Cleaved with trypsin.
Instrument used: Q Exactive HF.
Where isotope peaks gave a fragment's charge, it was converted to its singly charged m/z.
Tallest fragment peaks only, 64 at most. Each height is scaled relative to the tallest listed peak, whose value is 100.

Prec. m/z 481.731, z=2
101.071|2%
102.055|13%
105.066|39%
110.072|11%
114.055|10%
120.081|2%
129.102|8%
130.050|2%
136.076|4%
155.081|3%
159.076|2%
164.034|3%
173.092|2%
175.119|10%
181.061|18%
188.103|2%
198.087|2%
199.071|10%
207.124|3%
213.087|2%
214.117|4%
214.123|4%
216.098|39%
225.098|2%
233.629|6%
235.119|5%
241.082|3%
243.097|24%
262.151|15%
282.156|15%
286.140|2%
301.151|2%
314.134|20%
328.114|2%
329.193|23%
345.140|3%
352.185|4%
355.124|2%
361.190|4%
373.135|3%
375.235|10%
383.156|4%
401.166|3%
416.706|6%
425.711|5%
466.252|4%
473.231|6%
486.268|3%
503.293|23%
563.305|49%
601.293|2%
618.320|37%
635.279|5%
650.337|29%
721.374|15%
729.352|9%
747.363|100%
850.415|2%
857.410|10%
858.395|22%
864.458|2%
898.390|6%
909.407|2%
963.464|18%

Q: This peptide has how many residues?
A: Peptide length = 8 residues.

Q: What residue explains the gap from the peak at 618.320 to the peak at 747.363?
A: The difference is 129.043, which corresponds to glutamate (E), residue mass 129.043.

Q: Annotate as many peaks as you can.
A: 101.071 = Imm-Q | 102.055 = Imm-E | 175.119 = y1 | 188.103 = a2 | 198.087 = b2-H2O | 199.071 = b2-NH3 | 216.098 = b2 | 262.151 = y2 | 301.151 = y5-NH3++ | 328.114 = b3-NH3 | 345.140 = b3 | 355.124 = internal-QED-H2O | 373.135 = internal-QED | 375.235 = y3 | 486.268 = y4-NH3 | 503.293 = y4 | 601.293 = y5-NH3 | 618.320 = y5 | 729.352 = y6-H2O | 747.363 = y6 | 857.410 = y7-H2O | 858.395 = y7-NH3

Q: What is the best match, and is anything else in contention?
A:
1) SQEDQLSR (0.99)

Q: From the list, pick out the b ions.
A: b2 and b3.

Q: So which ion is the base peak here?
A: The m/z 747.363 peak is y6, meaning the last 6 residues (EDQLSR), charge 1+.

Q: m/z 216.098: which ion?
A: The peak at m/z 216.098 is the ion b2, which here means the first 2 residues (SQ), charge 1+.